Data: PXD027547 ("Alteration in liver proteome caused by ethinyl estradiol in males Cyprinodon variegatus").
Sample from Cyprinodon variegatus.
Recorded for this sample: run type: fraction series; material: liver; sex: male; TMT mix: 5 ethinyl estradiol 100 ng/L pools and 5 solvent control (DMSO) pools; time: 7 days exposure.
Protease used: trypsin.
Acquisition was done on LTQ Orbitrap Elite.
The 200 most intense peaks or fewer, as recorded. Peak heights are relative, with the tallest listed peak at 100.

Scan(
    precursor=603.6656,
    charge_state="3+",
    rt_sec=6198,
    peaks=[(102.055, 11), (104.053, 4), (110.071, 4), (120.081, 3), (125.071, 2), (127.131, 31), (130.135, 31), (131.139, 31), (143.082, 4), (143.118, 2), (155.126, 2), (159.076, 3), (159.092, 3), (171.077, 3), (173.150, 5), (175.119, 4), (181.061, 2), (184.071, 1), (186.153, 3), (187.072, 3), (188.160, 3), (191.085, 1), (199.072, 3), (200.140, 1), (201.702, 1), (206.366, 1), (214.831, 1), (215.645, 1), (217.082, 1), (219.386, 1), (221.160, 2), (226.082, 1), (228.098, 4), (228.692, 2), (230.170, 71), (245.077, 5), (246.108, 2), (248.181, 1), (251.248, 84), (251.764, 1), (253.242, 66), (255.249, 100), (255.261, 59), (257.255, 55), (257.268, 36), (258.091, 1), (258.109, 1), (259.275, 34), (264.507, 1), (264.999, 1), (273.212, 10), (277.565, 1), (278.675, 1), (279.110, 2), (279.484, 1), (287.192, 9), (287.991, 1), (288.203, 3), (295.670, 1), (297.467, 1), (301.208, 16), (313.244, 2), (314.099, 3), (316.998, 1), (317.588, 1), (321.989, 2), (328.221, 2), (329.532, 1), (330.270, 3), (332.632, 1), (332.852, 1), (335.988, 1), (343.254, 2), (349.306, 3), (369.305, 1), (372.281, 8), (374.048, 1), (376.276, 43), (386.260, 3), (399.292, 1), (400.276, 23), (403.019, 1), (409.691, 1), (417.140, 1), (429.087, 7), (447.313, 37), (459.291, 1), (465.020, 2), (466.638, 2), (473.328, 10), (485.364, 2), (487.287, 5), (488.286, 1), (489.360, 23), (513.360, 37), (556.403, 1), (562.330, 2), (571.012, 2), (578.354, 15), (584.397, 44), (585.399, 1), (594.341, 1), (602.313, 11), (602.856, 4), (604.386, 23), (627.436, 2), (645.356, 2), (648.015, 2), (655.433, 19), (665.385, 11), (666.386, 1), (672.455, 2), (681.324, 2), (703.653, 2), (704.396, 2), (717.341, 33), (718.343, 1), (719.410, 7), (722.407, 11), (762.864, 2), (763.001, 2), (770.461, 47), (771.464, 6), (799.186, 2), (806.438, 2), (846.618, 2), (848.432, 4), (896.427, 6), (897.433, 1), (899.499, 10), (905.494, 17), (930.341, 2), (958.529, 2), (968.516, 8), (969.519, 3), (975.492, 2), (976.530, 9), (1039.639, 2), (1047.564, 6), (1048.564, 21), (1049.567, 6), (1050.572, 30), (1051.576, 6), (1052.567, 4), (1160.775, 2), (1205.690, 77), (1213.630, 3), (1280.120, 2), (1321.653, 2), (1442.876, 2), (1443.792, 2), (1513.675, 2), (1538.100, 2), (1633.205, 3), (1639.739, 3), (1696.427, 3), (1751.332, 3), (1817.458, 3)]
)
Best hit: (tmt)-GILAADESTGSMAK(tmt) - secure
Modified residues: a TMT 6/10/11-plex tag on the N-terminus and a TMT 6/10/11-plex tag on K14
Error: -0.3 ppm
Bond coverage: 12 of 13
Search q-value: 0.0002
Measured neutral mass: 1807.975 Da
Residues whose order the peaks leave open: S8-T9
Ion assignments:
- 102.055: E immonium
- 104.053: M immonium
- 127.131: tag reporter
- 130.135: tag reporter
- 131.139: tag reporter
- 215.645: y2-NH3++
- 228.098: int(STG-H2O)
- 230.170: cleaved tag
- 246.108: int(STG)
- 258.109: int(AAD)
- 287.192: b1
- 372.281: a2
- 376.276: y1
- 400.276: b2
- 447.313: y2
- 485.364: a3
- 513.360: b3
- 556.403: a4
- 578.354: y3
- 584.397: b4
- 585.399: b4 isotope
- 627.436: a5
- 655.433: b5
- 665.385: y4
- 666.386: y4 isotope
- 704.396: y5-H2O
- 722.407: y5
- 770.461: b6
- 771.464: b6 isotope
- 899.499: b7
- 968.516: b8-H2O
- 969.519: b8-H2O isotope
- 1213.630: b11-H2O